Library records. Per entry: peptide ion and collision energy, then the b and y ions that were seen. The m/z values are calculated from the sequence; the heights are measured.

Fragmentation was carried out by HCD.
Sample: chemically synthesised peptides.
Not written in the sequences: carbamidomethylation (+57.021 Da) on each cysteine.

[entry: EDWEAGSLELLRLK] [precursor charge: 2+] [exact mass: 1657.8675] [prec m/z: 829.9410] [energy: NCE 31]
      m/z      相対強度        帰属
=============================
 147.1128         6       y_1
 245.0768        11       b_2
 260.1969         8       y_2
 416.2980        21       y_3
 431.1561        27       b_3
 514.8268         2     y_9²⁺
 529.3820        14       y_4
 550.3453        14    y_10²⁺
 560.1987        19       b_4
 614.8666        11    y_11²⁺
 631.2358         8       b_5
 642.4661        20       y_5
 688.2573         3       b_6
 700.3463         1    b_12²⁺
 707.9062        53    y_12²⁺
 765.4197         8    y_13²⁺
 771.5087        27       y_6
 775.2893         4       b_7
 884.5928        26       y_7
 971.6248        30       y_8
1017.4160         2       b_9
1028.6462       100       y_9
1099.6833        92      y_10
1228.7260        34      y_11
1399.6852         5      b_12
1414.8053         4      y_12

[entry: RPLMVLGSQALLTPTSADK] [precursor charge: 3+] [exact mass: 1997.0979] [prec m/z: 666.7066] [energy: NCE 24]
      m/z      相対強度        帰属
=============================
 147.1128         6       y_1
 262.1397         2       y_2
 299.1807         1     b_5²⁺
 309.6583         8     y_6²⁺
 333.1768         2       y_3
 355.7227         3     b_6²⁺
 360.1821         4     y_7²⁺
 367.2452         1       b_3
 384.2335         8     b_7²⁺
 416.7242         2     y_8²⁺
 420.2089         2       y_4
 427.7495         8     b_8²⁺
 473.2662         2     y_9²⁺
 491.7787        31     b_9²⁺
 498.2857         4       b_4
 508.7848         1    y_10²⁺
 521.2566         2       y_5
 527.2973       100    b_10²⁺
 572.8140         2    y_11²⁺
 583.8394        39    b_11²⁺
 597.3541        14       b_5
 616.3301         1    y_12²⁺
 618.3093        63       y_6
 640.3814        20    b_12²⁺
 690.9052        17    b_13²⁺
 710.4382        13       b_6
 719.3570        80       y_7
 767.4597         9       b_7
 832.4411        81       y_8
 854.4917        11       b_8
 945.5251        38       y_9
 982.5502        13       b_9
1016.5623        21      y_10
1053.5874        40      b_10
1166.6714        12      b_11
1279.7555         2      b_12
1288.6743         1      y_13

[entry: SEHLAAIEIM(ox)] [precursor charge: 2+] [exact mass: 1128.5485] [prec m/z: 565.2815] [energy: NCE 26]
      m/z      相対強度        帰属
=============================
 166.0532       100       y_1
 217.0819         1       b_2
 279.1373        47       y_2
 354.1408         4       b_3
 361.6952         1     b_7²⁺
 408.1799         7       y_3
 426.2165         5     b_8²⁺
 457.2442         1     y_8²⁺
 467.2249         7       b_4
 482.7585         2     b_9²⁺
 521.2640         3       y_4
 538.2620        11       b_5
 592.3011         1       y_5
 609.2991        22       b_6
 663.3382         1       y_6
 722.3832        23       b_7
 776.4222         1       y_7
 851.4258        46       b_8
 913.4811         1       y_8
 964.5098        24       b_9

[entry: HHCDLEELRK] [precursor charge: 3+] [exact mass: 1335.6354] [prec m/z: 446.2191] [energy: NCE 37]
      m/z      相対強度        帰属
=============================
 138.0662         8     b_2²⁺
 147.1128         7       y_1
 208.6526         3     y_3²⁺
 218.0815        15     b_3²⁺
 273.1739         1     y_4²⁺
 275.1251        79       b_2
 275.5950       100     b_4²⁺
 303.2139        11       y_2
 332.1370         5     b_5²⁺
 337.6952         1     y_5²⁺
 394.2372         1     y_6²⁺
 396.6583         2     b_6²⁺
 416.2980        45       y_3
 435.1558         8       b_3
 531.7661         1     y_8²⁺
 545.3406        53       y_4
 550.1827        82       b_4
 600.2955         4     y_9²⁺
 663.2668        12       b_5
 674.3832        51       y_5
 787.4672         9       y_6
 792.3093         2       b_6
 902.4942         5       y_7
1062.5248         6       y_8

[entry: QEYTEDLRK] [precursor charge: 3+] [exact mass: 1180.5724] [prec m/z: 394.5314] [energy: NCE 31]
      m/z      相対強度        帰属
=============================
 147.1128        27       y_1
 208.6526        62     y_3²⁺
 266.1661        17     y_4²⁺
 303.2139        36       y_2
 330.6874        12     y_5²⁺
 381.2112       100     y_6²⁺
 416.2980        67       y_3
 462.7429        54     y_7²⁺
 527.2642         7     y_8²⁺
 531.3250        91       y_4
 660.3675        60       y_5
 761.4152        52       y_6

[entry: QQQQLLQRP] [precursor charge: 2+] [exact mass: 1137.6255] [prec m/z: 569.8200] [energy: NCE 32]
      m/z      相対強度        帰属
=============================
 116.0706        10       y_1
 257.1244        42       b_2
 272.1717        47       y_2
 385.1830        22       b_3
 400.2303        61       y_3
 512.2883        18     b_8²⁺
 513.3143       100       y_4
 626.3984        76       y_5
 754.4570        62       y_6
 882.5156        92       y_7

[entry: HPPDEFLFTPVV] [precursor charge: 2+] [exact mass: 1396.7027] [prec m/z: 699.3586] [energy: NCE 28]
      m/z      相対強度        帰属
=============================
 118.0863         3       y_1
 217.1547         5       y_2
 235.1190         4       b_2
 314.2074        92       y_3
 415.2551        19       y_4
 418.7005         5     b_7²⁺
 447.1987         1       b_4
 492.2347         5     b_8²⁺
 542.7585        14     b_9²⁺
 562.3235         1       y_5
 576.2413         2       b_5
 591.2849         1    b_10²⁺
 640.8192         1    b_11²⁺
 723.3097        12       b_6
 836.3937        33       b_7
 983.4622        41       b_8
1084.5098       100       b_9
1280.6310         6      b_11

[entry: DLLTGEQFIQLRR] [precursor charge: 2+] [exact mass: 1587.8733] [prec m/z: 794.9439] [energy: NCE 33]
      m/z      相対強度        帰属
=============================
 175.1190        24       y_1
 229.1183        29       b_2
 331.2201         2       y_2
 342.2024        11       b_3
 416.7612         1     y_6²⁺
 443.2500         6       b_4
 444.3041         1       y_3
 480.7905        19     y_7²⁺
 500.2715         1       b_5
 545.3118         2     y_8²⁺
 572.3627         3       y_4
 573.8226         6     y_9²⁺
 624.3464        12    y_10²⁺
 629.3141         4       b_6
 680.8884        15    y_11²⁺
 685.4468         2       y_5
 737.4304       100    y_12²⁺
 757.3727         1       b_7
 832.5152         3       y_6
 904.4411         3       b_8
 960.5737         3       y_7
1017.5251         1       b_9
1089.6163         1       y_8
1146.6378         4       y_9
1247.6855         5      y_10
1360.7695         1      y_11
1414.7689         6      b_12

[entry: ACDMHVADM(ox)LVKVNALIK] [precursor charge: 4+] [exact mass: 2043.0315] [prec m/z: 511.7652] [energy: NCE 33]
      m/z      相対強度        帰属
=============================
 147.1128       100       y_1
 187.1441         2     y_3²⁺
 232.0750        24       b_2
 260.1969        45       y_2
 308.1043         5     b_5²⁺
 347.1020        18       b_3
 373.2809         4       y_3
 393.2658        15     y_7²⁺
 442.8000         8     y_8²⁺
 444.3181         5       y_4
 450.6706         4     b_8²⁺
 499.3420         4     y_9²⁺
 522.9727        20    y_14³⁺
 524.1883         9     b_9²⁺
 558.3610        22       y_5
 566.6529        11    y_15³⁺
 572.8597        12    y_10²⁺
 604.9952        22    y_16³⁺
 615.2014        12       b_5
 630.3732         5    y_11²⁺
 657.4294        56       y_6
 658.3387        33    y_17³⁺
 665.8918        36    y_12²⁺
 714.2698        14       b_6
 715.4260        31    y_13²⁺
 783.9554        15    y_14²⁺
 785.5244        62       y_7
 800.8677        11    b_14²⁺
 884.5928        23       y_8
 900.3339         4       b_8
 997.6768         4       y_9
1047.3693         5       b_9
1259.5217         6      b_11

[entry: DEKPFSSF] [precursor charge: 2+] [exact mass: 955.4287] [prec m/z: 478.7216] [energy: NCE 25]
      m/z      相対強度        帰属
=============================
 166.0863       100       y_1
 245.0768        18       b_2
 253.1183        40       y_2
 309.1501         1     b_5²⁺
 340.1503         4       y_3
 352.6661         1     b_6²⁺
 373.1718         5       b_3
 396.1821         1     b_7²⁺
 421.2082         1     y_7²⁺
 470.2245         3       b_4
 487.2187         1       y_4
 584.2715        14       y_5
 617.2930        15       b_5
 704.3250        22       b_6
 712.3665        34       y_6
 791.3570        27       b_7
 841.4091         9       y_7

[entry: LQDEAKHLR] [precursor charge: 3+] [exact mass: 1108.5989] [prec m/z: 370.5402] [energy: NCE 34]
      m/z      相対強度        帰属
=============================
 175.1190        52       y_1
 213.1346        18     y_3²⁺
 242.1499         6       b_2
 277.1821         7     y_4²⁺
 288.2030        48       y_2
 312.7007        31     y_5²⁺
 377.2219        10     y_6²⁺
 425.2619       100       y_3
 434.7354        23     y_7²⁺
 498.7647         4     y_8²⁺
 553.3569        36       y_4
 624.3940        37       y_5
 753.4366        17       y_6
 868.4636        10       y_7